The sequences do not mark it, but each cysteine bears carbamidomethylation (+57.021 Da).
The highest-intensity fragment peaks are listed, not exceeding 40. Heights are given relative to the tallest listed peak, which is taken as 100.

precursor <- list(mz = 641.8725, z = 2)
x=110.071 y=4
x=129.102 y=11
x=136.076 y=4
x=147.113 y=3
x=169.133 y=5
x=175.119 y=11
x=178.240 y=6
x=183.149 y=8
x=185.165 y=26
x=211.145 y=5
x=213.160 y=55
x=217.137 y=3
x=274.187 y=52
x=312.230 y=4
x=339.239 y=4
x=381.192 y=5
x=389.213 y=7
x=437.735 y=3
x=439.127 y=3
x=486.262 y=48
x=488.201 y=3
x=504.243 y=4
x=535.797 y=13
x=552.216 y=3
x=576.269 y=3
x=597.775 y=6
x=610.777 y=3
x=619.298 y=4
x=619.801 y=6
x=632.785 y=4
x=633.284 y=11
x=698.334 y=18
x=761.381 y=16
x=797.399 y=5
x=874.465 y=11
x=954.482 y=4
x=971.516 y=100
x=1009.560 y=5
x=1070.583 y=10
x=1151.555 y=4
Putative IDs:
1) VLVPLKEDDVR | 99%
Mass error: +0.9 ppm | Explained intensity: 85% | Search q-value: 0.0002 | Stretches of unproven order: V1-L2
Ion assignments: 175.12 (y1), 183.15 (internal PL-CO), 185.17 (a2), 211.15 (internal PL), 213.16 (b2), 274.19 (y2), 312.23 (b3), 339.24 (internal PLK), 381.19 (y6++), 389.21 (y3), 437.74 (y7++), 486.26 (y8++), 488.20 (internal KEDD), 504.24 (y4), 535.80 (y9++), 633.28 (y5), 698.33 (internal PLKEDD), 761.38 (y6), 874.47 (y7), 954.48 (y8-NH3), 971.52 (y8), 1009.56 (b9), 1070.58 (y9)

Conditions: Biological source: Moorella thermoacetica ATCC 39073. Experimental condition: strain: ATCC 39073. Enzymatic digestion was performed using trypsin. For these measurements the instrument was Orbitrap Fusion Lumos and fragmentation was done by HCD.